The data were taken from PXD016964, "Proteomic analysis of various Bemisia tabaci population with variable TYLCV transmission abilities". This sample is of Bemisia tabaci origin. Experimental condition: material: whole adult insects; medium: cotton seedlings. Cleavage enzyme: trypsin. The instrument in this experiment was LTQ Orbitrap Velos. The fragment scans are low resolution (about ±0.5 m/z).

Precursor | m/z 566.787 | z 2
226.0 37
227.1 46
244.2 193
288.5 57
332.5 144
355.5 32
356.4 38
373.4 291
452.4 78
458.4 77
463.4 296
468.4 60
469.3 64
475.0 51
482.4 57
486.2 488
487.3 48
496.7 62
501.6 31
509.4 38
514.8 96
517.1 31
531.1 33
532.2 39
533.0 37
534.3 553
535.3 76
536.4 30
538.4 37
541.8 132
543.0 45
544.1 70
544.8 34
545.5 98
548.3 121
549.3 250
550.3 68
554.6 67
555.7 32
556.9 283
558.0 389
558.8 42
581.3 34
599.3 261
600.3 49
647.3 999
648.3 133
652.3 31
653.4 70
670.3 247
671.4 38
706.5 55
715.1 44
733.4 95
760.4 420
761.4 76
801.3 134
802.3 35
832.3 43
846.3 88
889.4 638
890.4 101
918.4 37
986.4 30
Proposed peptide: DQEILAMNAK (confidence 0.99)
Modifications: none
Calculated mass: 1131.5594 Da
Matched intensity: 70%
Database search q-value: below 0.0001
Labelled peaks:
- y3 +NAK, 332.5
- y4 +M, 463.4
- y5 +A, 534.3
- y6 +L, 647.3
- y7 +I, 760.4
- y8 +E, 889.4
- b2 +DQ, 244.2
- b3 +E, 373.4
- b4 +I, 486.2
- b5 +L, 599.3
- b6 +A, 670.3
- b7 +M, 801.3
- b9 +NA, 986.4
- b2-H2O, 226.0
- b2-NH3, 227.1
- b4-NH3, 469.3
- b5-H2O, 581.3
- b6-H2O, 652.3
- b6-NH3, 653.4
- prec-H2O^2+, 558.0
- b4 13C, 487.3
- y5 13C, 535.3
- b5 13C, 600.3
- y6 13C, 648.3
- b6 13C, 671.4
- y7 13C, 761.4
- b7 13C, 802.3
- y8 13C, 890.4